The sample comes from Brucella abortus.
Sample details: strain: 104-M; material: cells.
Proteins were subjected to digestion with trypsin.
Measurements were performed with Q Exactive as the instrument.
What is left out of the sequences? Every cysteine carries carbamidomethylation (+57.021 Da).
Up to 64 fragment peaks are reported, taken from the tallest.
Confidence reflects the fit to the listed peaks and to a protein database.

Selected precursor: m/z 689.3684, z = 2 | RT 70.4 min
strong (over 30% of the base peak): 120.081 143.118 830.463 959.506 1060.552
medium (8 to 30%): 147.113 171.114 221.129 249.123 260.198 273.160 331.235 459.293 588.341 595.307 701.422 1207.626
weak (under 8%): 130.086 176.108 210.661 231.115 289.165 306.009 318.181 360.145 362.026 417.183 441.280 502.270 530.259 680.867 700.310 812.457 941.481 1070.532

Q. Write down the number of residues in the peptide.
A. Its length is 12 residues.

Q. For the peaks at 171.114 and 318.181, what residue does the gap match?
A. Between the peaks lies a gap of 147.067, matching phenylalanine (F), for which the residue mass is 147.068.

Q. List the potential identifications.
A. GLFTEEIEQALK - almost certain, 99%

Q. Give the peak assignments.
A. 120.081 (imm(F)) | 1060.552 (y9) | 959.506 (y8) | 143.118 (a2) | 830.463 (y7) | 701.422 (y6) | 588.341 (y5) | 1207.626 (y10) | 221.129 (int. FT-CO) | 331.235 (y3) | 171.114 (b2) | 249.123 (int. FT) | 459.293 (y4) | 147.113 (y1) | 260.198 (y2) | 595.307 (y10-H2O^2) | 318.181 (b3) | 812.457 (y7-H2O) | 231.115 (int. FT-H2O) | 530.259 (b5-H2O) | 441.280 (y4-H2O) | 130.086 (y1-NH3)